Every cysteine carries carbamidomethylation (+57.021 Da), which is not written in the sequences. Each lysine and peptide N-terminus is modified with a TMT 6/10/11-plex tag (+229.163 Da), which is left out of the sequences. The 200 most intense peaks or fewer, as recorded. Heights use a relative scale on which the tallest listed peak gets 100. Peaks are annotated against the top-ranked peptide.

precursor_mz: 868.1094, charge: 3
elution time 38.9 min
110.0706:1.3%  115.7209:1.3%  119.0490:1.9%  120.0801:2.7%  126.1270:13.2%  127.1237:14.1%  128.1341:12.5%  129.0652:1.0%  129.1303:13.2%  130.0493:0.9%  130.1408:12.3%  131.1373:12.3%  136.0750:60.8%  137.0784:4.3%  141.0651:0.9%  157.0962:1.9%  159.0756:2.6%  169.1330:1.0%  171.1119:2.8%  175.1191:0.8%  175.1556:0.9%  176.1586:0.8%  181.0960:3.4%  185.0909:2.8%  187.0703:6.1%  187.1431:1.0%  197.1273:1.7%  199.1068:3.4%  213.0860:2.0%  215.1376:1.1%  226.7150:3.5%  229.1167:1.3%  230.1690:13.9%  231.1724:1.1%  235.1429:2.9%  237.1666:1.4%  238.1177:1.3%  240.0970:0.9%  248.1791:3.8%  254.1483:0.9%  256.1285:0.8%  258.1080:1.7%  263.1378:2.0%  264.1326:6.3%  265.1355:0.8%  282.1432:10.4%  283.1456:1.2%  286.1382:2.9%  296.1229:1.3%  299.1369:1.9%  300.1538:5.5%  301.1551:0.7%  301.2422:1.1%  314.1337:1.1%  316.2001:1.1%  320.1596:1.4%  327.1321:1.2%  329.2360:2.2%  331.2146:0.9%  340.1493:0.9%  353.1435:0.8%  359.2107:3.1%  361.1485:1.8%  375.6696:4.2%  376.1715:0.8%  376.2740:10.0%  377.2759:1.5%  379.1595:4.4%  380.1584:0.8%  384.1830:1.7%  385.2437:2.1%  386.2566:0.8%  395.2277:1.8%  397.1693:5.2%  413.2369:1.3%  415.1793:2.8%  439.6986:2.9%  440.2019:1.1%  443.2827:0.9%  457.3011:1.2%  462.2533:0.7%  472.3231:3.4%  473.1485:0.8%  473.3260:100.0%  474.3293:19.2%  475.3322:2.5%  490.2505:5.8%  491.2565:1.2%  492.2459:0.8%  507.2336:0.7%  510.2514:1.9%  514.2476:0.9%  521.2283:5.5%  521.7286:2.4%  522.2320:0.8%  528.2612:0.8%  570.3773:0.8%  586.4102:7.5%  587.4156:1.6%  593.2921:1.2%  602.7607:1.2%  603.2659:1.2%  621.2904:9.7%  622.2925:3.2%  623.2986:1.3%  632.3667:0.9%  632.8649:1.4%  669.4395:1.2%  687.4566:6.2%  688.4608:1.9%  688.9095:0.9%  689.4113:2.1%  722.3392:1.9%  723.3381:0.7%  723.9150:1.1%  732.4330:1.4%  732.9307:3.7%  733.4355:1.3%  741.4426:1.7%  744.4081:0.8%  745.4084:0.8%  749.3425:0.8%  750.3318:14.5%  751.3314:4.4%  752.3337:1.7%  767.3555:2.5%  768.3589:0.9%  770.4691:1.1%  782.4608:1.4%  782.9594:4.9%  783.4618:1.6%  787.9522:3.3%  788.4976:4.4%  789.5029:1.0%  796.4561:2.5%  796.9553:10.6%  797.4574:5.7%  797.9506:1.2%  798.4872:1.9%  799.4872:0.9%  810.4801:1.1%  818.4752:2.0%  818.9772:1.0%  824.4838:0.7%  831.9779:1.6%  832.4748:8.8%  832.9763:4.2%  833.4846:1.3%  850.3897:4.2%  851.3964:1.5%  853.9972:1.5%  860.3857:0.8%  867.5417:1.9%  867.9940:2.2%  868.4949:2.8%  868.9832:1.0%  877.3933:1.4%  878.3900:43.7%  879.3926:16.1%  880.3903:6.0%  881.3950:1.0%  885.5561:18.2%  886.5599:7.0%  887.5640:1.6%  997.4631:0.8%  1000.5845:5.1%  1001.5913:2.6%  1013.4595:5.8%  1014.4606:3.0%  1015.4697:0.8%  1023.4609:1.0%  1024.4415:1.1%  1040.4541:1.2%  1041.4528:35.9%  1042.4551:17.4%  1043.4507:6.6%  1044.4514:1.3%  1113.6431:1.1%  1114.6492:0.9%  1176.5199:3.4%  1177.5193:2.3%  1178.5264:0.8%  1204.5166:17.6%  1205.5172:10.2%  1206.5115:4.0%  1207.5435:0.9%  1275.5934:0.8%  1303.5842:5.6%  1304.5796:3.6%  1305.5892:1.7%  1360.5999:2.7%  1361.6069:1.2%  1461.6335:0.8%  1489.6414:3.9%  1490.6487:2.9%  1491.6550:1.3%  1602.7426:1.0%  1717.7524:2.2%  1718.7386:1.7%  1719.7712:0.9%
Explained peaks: 376.27 y1 +K, 473.33 y2 +P, 237.17 y2 2+, 586.41 y3 +I, 687.46 y4 +T, 788.50 y5 +T, 885.56 y6 +P, 443.28 y6 2+, 1000.58 y7 +D, 359.21 b1 +E, 490.25 b2 +M, 621.29 b3 +M, 750.33 b4 +E, 878.39 b5 +Q, 1041.45 b6 +Y, 1204.52 b7 +Y, 1303.58 b8 +V, 1360.60 b9 +G, 1489.64 b10 +E, 1602.74 b11 +I, 1717.75 b12 +D, 669.44 y4-H2O, 860.39 b5-H2O, 331.21 a1, 462.25 a2, 593.29 a3, 722.34 a4, 850.39 a5, 1013.46 a6, 1176.52 a7, 1275.59 a8, 1461.63 a10, 157.10 int VG, 159.08 int GE-CO, 171.11 int PT-CO, 181.10 int PT-H2O, 185.09 int DP-CO, 187.07 int GE, 187.14 int TI-CO, 197.13 int TI-H2O, 199.11 int PT, 213.09 int DP, 215.14 int TI, 229.12 int ID, 235.14 int YV-CO, 240.10 int EQ-H2O, 258.11 int EQ, 263.14 int YV, 282.14 int GEI-H2O, 286.14 int VGE, 296.12 int DPT-H2O, 299.14 int YY-CO, 300.15 int GEI, 314.13 int DPT, 320.16 int YVG, 327.13 int YY, 413.24 int PTTI, 415.18 int GEID, 136.08 immonium Y, 230.17 cleaved tag, 126.13 reporter ion, 127.12 reporter ion, 128.13 reporter ion, 129.13 reporter ion, 130.14 reporter ion, 131.14 reporter ion, 137.08 immonium Y M+1, 231.17 cleaved tag M+1, 283.15 int GEI-H2O M+1, 301.16 int GEI M+1, 377.28 y1 M+1, 474.33 y2 M+1, 475.33 y2 M+2, 491.26 b2 M+1, 587.42 y3 M+1, 622.29 b3 M+1, 623.30 b3 M+2, 688.46 y4 M+1, 723.34 a4 M+1, 751.33 b4 M+1, 752.33 b4 M+2, 789.50 y5 M+1, 851.40 a5 M+1, 879.39 b5 M+1, 880.39 b5 M+2, 881.40 b5 M+3, 886.56 y6 M+1, 887.56 y6 M+2, 1001.59 y7 M+1, 1014.46 a6 M+1, 1015.47 a6 M+2, 1042.46 b6 M+1, 1043.45 b6 M+2, 1044.45 b6 M+3, 1177.52 a7 M+1, 1178.53 a7 M+2, 1205.52 b7 M+1, 1206.51 b7 M+2, 1304.58 b8 M+1, 1305.59 b8 M+2, 1361.61 b9 M+1, 1490.65 b10 M+1, 1491.66 b10 M+2, 1718.74 b12 M+1
Leading candidate: EMMEQYYVGEIDPTTIPK
How sure: confident
Modifications: only the fixed ones | Matched intensity: 79%

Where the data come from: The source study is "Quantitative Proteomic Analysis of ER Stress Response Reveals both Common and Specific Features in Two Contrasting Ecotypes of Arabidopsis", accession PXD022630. The sample material stems from Arabidopsis thaliana. Conditions of this sample: material: whole seedlings. Protein digestion was performed with trypsin. How were the spectra acquired? On Q Exactive, using HCD.